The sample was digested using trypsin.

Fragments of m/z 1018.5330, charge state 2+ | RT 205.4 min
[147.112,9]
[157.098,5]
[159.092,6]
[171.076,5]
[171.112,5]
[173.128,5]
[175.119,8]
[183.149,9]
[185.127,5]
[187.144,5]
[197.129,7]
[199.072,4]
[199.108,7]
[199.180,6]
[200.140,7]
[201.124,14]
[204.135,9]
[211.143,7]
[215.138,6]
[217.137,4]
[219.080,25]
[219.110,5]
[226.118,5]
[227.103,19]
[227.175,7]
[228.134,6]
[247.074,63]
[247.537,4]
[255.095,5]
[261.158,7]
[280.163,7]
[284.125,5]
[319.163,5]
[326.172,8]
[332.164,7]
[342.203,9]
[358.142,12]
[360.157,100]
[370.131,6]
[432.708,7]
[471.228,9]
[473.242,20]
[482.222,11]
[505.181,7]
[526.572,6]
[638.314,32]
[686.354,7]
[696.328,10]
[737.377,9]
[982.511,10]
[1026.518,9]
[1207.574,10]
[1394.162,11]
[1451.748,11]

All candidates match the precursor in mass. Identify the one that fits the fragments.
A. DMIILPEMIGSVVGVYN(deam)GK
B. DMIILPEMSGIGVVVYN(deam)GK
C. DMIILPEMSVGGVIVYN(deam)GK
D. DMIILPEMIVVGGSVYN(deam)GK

Final answer: A, DMIILPEMIGSVVGVYN(deam)GK. The counts of b and y ions that match are 9 for A, 7 for B, 7 for C and 7 for D.

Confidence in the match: almost certain
Peak annotations: 147.112 y1, 204.135 y2, 319.163 y3, 482.222 y4, 638.314 y6, 737.377 y7, 247.074 b2, 360.157 b3, 473.242 b4, 219.080 a2, 332.164 a3, 157.098 internal-VG, 171.112 internal-IG, 183.149 internal-LP-CO, 199.108 internal-PE-CO, 199.180 internal-II-CO, 211.143 internal-LP, 227.103 internal-PE, 227.175 internal-II, 358.142 internal-PEM, 471.228 internal-LPEM